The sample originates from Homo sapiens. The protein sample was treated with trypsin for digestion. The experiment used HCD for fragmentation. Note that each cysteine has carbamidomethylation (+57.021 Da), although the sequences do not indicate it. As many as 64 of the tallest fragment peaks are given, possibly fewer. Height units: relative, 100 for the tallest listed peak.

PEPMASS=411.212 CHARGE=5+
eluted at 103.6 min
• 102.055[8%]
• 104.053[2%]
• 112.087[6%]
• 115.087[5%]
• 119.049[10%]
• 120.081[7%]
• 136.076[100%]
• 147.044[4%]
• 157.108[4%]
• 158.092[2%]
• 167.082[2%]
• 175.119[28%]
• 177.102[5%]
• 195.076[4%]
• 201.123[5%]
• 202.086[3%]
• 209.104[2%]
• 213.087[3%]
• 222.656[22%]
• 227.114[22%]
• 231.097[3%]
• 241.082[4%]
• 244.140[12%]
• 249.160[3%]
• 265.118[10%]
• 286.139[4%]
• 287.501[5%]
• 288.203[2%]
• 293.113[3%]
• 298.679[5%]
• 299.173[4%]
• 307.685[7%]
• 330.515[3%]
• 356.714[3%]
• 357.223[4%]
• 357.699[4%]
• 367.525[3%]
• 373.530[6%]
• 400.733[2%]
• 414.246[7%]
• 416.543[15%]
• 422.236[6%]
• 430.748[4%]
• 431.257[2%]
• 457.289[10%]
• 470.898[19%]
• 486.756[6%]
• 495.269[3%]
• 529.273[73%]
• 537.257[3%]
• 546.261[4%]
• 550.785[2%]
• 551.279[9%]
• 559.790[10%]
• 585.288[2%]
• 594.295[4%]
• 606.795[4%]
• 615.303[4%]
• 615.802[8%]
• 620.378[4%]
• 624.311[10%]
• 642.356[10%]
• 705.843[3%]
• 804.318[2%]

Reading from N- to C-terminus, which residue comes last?
Arginine, written R.

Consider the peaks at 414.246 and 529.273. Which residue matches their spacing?
Taking the difference yields 115.027, in agreement with aspartate (D), residue mass 115.027.

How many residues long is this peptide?
The peptide is 16 residues long.

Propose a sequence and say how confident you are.
1. SRLGDLYEEEMRELRR [0.99]

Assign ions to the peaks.
136.076 Y immonium, 529.273 b5, 175.119 y1, 222.656 y3++, 227.114 b2-NH3, 470.898 y10+++, 416.543 y9+++, 244.140 b2, 559.790 y8++, 624.311 y9++, 642.356 b6, 265.118 int. YE-CO, 551.279 y8-NH3++, 615.802 y9-NH3++, 102.055 E immonium, 414.246 b4, 112.087 R-NH3 immonium, 373.530 y8+++, 422.236 y6-NH3++, 486.756 y7-NH3++, 287.501 y6+++, 430.748 y6++, 357.223 b3, 286.139 int. LGD, 615.303 y9-H2O++, 157.108 y1-H2O, 495.269 y7++, 705.843 y10++, 293.113 int. YE, 356.714 y5-NH3++, 330.515 y7+++, 158.092 y1-NH3, 104.053 M immonium, 550.785 y8-H2O++

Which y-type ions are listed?
y1, y3, y6, y7, y8, y9 and y10.

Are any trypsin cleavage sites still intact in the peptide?
Missed cleavages: 3; C-terminal to R2, R12 and R15.

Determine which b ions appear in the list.
b2, b3, b4, b5 and b6.